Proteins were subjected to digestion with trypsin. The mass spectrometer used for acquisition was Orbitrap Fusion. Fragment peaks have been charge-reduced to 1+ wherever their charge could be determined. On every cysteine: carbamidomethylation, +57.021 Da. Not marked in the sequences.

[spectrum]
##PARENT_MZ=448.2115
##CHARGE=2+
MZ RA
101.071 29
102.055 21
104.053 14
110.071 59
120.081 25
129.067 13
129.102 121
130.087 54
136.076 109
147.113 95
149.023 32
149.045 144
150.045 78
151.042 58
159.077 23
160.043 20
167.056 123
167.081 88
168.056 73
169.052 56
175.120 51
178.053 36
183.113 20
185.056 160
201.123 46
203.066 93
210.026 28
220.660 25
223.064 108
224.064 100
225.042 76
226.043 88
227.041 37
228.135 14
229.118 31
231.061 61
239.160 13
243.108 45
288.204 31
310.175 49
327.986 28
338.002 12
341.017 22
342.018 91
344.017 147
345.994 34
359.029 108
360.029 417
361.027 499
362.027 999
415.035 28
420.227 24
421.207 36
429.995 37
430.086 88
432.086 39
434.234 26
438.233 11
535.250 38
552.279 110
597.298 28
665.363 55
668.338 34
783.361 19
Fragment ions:
mz,ion
129.102,y1-H2O
552.279,y4
136.076,Imm-Y
147.113,y1
203.066,a2
231.061,b2
665.363,y5
130.087,y1-NH3
310.175,y2
535.250,y4-NH3
421.207,y3-NH3
101.071,Imm-Q
438.233,y3
Proposed sequence: DDLNQYK 0.90
Mods: none | Molecular formula: C38H58N10O15 | Calculated monoisotopic mass: 894.4083 Da | Mass error: +0.2 ppm | Bond coverage: 5 of 6 | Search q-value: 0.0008 | Measured neutral mass: 894.408 Da | Order not shown by the fragments: none